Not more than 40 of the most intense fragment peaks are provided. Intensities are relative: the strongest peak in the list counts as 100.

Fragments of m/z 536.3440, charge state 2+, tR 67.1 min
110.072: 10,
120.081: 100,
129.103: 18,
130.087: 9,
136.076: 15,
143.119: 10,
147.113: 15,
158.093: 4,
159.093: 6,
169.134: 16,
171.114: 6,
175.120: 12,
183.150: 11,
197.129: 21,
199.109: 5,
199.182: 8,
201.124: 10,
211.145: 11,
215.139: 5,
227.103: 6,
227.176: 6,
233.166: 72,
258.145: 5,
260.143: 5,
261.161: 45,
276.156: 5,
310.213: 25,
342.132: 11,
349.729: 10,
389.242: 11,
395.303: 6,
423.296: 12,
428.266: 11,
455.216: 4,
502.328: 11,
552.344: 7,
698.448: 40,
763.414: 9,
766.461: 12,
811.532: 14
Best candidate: FLLPVLLEK
Estimated confidence: about even
Alternative assignments: FLLPVIIEK (about even)
The I/L forms fit the peaks equally well.
Measured neutral mass: 1070.673 Da
Peak annotations under the best match:
110.072: 10 ?,
120.081: 100 imm F,
129.103: 18 y1-H2O,
130.087: 9 y1-NH3,
136.076: 15 ?,
143.119: 10 ?,
147.113: 15 y1,
158.093: 4 ?,
159.093: 6 ?,
169.134: 16 internal-PV-CO,
171.114: 6 ?,
175.120: 12 ?,
183.150: 11 internal-LP-CO,
197.129: 21 internal-PV,
199.109: 5 ?,
199.182: 8 internal-LL-CO,
201.124: 10 ?,
211.145: 11 internal-LP,
215.139: 5 ?,
227.103: 6 ?,
227.176: 6 internal-LL,
233.166: 72 a2,
258.145: 5 y2-H2O,
260.143: 5 ?,
261.161: 45 b2,
276.156: 5 y2,
310.213: 25 internal-LPV,
342.132: 11 ?,
349.729: 10 y6++,
389.242: 11 y3,
395.303: 6 ?,
423.296: 12 internal-LLPV,
428.266: 11 ?,
455.216: 4 ?,
502.328: 11 y4,
552.344: 7 internal-PVLLE,
698.448: 40 y6,
763.414: 9 ?,
766.461: 12 ?,
811.532: 14 y7

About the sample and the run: Enzyme: trypsin. The technique used to fragment the peptides was HCD.